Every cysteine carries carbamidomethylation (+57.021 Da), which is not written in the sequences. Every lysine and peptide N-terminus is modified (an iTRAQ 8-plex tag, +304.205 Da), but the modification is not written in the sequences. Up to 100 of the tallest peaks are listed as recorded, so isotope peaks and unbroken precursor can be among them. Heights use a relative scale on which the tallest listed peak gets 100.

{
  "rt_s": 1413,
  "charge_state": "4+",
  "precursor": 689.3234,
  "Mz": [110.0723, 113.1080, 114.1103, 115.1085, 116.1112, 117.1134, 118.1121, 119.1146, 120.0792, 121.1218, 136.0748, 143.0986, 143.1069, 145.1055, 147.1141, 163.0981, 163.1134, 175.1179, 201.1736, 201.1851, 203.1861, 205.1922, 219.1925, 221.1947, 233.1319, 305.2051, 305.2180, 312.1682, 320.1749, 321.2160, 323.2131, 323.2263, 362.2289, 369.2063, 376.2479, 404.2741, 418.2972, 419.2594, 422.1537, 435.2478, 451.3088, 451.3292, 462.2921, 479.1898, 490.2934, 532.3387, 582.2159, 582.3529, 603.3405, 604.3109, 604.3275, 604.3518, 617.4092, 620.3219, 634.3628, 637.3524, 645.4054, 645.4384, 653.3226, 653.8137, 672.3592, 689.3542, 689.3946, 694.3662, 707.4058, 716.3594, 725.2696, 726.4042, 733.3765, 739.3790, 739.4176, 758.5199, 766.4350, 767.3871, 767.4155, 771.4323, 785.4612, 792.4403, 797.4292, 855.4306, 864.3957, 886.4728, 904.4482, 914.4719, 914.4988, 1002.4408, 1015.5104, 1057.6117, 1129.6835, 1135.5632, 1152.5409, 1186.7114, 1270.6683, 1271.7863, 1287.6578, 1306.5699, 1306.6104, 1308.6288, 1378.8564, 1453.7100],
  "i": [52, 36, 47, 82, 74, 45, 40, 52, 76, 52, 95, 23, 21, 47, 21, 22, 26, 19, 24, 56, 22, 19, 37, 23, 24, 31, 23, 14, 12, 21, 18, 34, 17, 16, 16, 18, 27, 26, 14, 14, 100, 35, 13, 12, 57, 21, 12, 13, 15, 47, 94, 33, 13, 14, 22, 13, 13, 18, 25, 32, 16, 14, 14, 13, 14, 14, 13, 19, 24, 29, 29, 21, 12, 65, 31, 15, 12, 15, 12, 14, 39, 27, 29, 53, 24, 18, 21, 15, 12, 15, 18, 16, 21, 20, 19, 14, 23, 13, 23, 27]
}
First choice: GQNYFICNFPGHCESGMK (99%)
Mods: only the fixed ones; Formula: C106[13C]14H180N32[15N]2O34S3; Share of listed intensity explained: 42%; Bonds covered: 12 of 17; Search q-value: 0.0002; Residues the ladder does not order: C7-N8, P10-G11, H12-E14, S15-G16
Peak assignments: imm H at 110.0723, tag reporter at 113.1080, tag reporter at 114.1103, tag reporter at 115.1085, tag reporter at 116.1112, tag reporter at 117.1134, tag reporter at 118.1121, tag reporter at 119.1146, tag reporter at 121.1218, imm Y at 136.0748, b1 at 362.2289, y1 at 451.3088, a2 at 462.2921, b2 at 490.2934, y2 at 582.3529, b3 at 604.3275, y9^2+ at 653.8137, y4 at 726.4042, b4 at 767.3871, y12^2+ at 864.3957, a5 at 886.4728, b5 at 914.4719, y7 at 1152.5409, y9 at 1306.6104, y10 at 1453.7100

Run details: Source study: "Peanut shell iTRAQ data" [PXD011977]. Sample organism: Arachis hypogaea. Conditions of this sample: run type: fraction series; material: shell; extract: high-pH reversed-phase peptide fraction; itraq channels: mixed treatment conditions. Protease for the digest: trypsin. The instrument was TripleTOF 5600.